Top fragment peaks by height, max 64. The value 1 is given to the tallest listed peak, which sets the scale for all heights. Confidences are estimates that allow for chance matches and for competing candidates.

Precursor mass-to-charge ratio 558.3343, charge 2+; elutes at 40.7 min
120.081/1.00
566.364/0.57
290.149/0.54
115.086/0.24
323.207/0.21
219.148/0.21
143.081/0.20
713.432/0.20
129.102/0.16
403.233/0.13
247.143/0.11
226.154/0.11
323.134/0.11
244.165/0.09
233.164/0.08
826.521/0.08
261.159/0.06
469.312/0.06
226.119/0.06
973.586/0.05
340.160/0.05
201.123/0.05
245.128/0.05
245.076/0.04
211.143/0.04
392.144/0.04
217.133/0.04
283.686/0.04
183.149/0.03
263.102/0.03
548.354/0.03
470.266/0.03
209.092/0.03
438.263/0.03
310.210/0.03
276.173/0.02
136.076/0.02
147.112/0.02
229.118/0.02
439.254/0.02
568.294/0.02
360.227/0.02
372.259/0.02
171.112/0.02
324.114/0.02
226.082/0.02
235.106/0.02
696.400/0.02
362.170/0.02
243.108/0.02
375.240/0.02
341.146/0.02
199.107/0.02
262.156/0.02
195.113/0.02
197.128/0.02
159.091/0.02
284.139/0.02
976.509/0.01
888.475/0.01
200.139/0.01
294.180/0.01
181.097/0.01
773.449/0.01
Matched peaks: 147.112 (y1), 244.165 (y2), 372.259 (y3), 469.312 (y4), 566.364 (y5), 283.686 (y5²⁺), 713.432 (y6), 826.521 (y7), 973.586 (y8), 143.081 (b1), 290.149 (b2), 403.233 (b3), 129.102 (y1-H2O), 226.154 (y2-H2O), 696.400 (y6-NH3), 115.086 (a1), 262.156 (a2), 375.240 (a3), 195.113 (int PP), 217.133 (int FP-CO), 233.164 (int FL-CO), 245.128 (int FP), 261.159 (int FL), 323.207 (int PPK), 120.081 (Imm-F)
Rank 1: [Carbamyl]-VFLFPPKPK [99%]
Molecular formula: C57H86N12O11; Share of listed intensity explained: 75%; Cleavages seen: 8 of 8; Precursor neutral mass: 1114.654 Da; Residues the ladder does not order: none

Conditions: This one is from Homo sapiens. Recorded for this sample: material: urine; clinical group: healthy; extract: protein fraction (ultrafiltration retentate, digested); fraction: fraction 3-5; method: LC-MS/MS, Q Exactive. Note that fragmentation was by HCD.